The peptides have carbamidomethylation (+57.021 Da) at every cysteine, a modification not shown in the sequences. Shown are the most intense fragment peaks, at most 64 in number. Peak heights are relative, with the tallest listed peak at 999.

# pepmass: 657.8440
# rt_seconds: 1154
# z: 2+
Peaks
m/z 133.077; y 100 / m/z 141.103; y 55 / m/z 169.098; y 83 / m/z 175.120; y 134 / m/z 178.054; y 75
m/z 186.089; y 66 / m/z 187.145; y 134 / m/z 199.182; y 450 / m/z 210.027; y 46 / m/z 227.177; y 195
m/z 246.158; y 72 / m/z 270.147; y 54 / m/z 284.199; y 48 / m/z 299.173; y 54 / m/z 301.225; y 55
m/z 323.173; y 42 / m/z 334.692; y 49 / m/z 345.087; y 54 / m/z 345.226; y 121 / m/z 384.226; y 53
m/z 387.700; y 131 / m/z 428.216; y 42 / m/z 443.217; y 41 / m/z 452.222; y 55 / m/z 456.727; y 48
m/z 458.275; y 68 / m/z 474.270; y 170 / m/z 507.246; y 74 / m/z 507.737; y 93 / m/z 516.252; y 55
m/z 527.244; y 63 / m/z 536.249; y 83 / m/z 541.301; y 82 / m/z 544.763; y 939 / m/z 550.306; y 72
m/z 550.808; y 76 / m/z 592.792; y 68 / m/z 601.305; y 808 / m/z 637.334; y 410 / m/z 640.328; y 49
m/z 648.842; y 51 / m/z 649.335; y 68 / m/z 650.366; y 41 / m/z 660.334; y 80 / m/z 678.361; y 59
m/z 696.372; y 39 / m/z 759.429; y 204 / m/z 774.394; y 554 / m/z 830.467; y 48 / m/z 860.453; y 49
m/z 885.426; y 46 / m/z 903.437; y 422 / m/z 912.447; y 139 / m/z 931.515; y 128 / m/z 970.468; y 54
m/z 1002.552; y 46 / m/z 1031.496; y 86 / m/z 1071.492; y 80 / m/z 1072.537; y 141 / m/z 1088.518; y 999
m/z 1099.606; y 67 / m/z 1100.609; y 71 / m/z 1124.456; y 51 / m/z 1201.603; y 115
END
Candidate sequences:
#1 ILGQEHYEVAR - 99%
Modifications: none
Molecular formula: C58H91N17O18
Theoretical neutral mass: 1313.6728 Da
Mass error: +0.5 ppm
Matched intensity: 75%
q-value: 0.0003
Fragment ions:
* 175.120 = y1
* 246.158 = y2
* 345.226 = y3
* 474.270 = y4
* 637.334 = y5
* 774.394 = y6
* 387.700 = y6²⁺
* 903.437 = y7
* 452.222 = y7²⁺
* 1031.496 = y8
* 516.252 = y8²⁺
* 1088.518 = y9
* 544.763 = y9²⁺
* 1201.603 = y10
* 601.305 = y10²⁺
* 227.177 = b2
* 284.199 = b3
* 541.301 = b5
* 678.361 = b6
* 970.468 = b8
* 885.426 = y7-H2O
* 443.217 = y7-H2O²⁺
* 507.246 = y8-H2O²⁺
* 507.737 = y8-NH3²⁺
* 1071.492 = y9-NH3
* 536.249 = y9-NH3²⁺
* 592.792 = y10-NH3²⁺
* 199.182 = a2
* 650.366 = a6
* 648.842 = parent-H2O²⁺
* 649.335 = parent-NH3²⁺
* 186.089 = int(GQ)
* 299.173 = int(LGQ)
* 428.216 = int(LGQE)

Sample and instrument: The sample was taken from Candidatus Kuenenia stuttgartensis. Conditions of this sample: run type: fraction series; strain: CSTR1; material: cell extract; extract: size exclusion fraction F3 (0.5 mL); fraction: F3. Protease used: trypsin. Precursors were fragmented using HCD; instrument: Orbitrap Fusion.